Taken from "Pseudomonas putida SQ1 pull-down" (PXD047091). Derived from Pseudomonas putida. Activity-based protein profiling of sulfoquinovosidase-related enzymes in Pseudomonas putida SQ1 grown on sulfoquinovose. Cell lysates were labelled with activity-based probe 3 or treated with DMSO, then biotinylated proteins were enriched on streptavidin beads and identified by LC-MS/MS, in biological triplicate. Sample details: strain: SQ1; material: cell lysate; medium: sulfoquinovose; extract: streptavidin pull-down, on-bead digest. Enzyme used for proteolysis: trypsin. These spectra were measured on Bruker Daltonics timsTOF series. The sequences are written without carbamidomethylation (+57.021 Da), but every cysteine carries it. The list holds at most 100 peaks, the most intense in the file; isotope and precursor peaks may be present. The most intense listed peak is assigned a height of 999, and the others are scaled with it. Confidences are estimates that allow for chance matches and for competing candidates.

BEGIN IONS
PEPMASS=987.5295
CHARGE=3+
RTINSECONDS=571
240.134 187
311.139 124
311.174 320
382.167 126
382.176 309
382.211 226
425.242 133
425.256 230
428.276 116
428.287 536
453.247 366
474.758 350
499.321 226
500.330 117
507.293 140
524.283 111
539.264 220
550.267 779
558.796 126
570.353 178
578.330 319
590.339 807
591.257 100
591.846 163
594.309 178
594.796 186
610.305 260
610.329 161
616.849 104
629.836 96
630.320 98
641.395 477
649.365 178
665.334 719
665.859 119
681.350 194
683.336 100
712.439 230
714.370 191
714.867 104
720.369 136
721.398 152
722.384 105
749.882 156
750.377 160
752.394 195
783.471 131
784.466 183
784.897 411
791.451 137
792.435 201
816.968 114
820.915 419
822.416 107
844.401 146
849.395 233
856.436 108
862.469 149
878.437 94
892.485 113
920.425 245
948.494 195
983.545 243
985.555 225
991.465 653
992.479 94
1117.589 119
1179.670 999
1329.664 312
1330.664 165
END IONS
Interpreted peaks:
m/z 428.287: y4
m/z 499.321: y5
m/z 570.353: y6
m/z 641.395: y7
m/z 712.439: y8
m/z 783.471: y9
m/z 983.545: y11
m/z 1179.670: y13
m/z 590.339: y13^2
m/z 985.555: y23^2
m/z 311.139: b2
m/z 382.176: b3
m/z 550.267: b5
m/z 849.395: b8
m/z 920.425: b9
m/z 991.465: b10
m/z 616.849: y14-18^2
m/z 240.134: internal-APA
m/z 507.293: internal-PAAAPV
m/z 539.264: internal-PAPMAA
Possible sequences:
#1 FYAPAPMAAAPAAAPVAAAAPVAEAAAAAPALK 0.90
PTMs: none; Formula: C137H214N34O37S; Calculated mass: 2959.5630 Da; Precursor mass error: +1.2 ppm; Bond coverage: 14 of 32; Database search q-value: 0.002; Protein's organism: Pseudomonas putida; Observed mass: 2959.567 Da; Termini: one end was not made by the enzyme; Residues the ladder does not order: F1-Y2, P4-A5, P6-A8, P11-A20, P21-V22, A23-E24, P30-K33